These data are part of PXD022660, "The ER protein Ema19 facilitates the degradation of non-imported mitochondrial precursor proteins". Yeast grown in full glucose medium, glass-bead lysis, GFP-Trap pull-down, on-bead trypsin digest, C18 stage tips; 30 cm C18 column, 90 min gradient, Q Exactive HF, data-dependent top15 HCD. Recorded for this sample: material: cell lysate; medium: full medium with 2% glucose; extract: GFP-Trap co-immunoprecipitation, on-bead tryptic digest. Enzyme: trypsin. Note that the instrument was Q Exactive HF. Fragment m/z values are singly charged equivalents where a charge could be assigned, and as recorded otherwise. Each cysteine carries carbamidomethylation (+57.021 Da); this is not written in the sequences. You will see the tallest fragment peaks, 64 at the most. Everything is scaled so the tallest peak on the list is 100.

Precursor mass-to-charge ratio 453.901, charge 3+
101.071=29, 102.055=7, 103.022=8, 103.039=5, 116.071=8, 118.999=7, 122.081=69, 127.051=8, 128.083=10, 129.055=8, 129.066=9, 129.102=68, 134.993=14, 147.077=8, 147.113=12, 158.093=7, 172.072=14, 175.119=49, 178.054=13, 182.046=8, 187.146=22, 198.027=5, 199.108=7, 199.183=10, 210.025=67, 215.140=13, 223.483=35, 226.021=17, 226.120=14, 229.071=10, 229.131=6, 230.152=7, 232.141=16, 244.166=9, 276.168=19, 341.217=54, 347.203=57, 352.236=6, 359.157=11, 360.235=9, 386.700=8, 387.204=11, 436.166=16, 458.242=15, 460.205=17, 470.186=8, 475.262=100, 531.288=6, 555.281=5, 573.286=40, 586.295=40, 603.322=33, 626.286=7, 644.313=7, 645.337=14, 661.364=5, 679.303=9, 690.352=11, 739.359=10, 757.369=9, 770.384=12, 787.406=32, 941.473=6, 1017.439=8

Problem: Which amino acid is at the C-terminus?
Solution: Arginine, written R.

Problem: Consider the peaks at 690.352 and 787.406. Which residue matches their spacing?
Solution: Between the peaks lies a gap of 97.054, matching proline (P), for which the residue mass is 97.053.

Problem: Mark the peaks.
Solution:
| m/z | ion |
|---|---|
| 101.071 | Q immonium |
| 158.093 | y1-17 |
| 175.119 | y1 |
| 187.146 | a2 |
| 215.140 | b2 |
| 229.131 | y4-18(2+) |
| 230.152 | int(TK) |
| 276.168 | y2 |
| 347.203 | y3 |
| 359.157 | int(KDD) |
| 458.242 | y4-17 |
| 460.205 | int(TKDD) |
| 475.262 | y4 |
| 555.281 | b5-18 |
| 573.286 | b5 |
| 586.295 | y5-17 |
| 603.322 | y5 |
| 690.352 | y6 |
| 739.359 | b7-18 |
| 757.369 | b7 |
| 770.384 | y7-17 |
| 787.406 | y7 |

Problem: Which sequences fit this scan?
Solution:
1. LTKDDPSQQATR	high, 99%

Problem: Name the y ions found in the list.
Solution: y1, y2, y3, y4, y5, y6 and y7.

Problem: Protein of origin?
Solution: 2-isopropylmalate synthase 2, mitochondrial (LEU9, Q12166, Saccharomyces cerevisiae), residues 188 to 199; the same sequence is also encoded elsewhere (other genes: 1).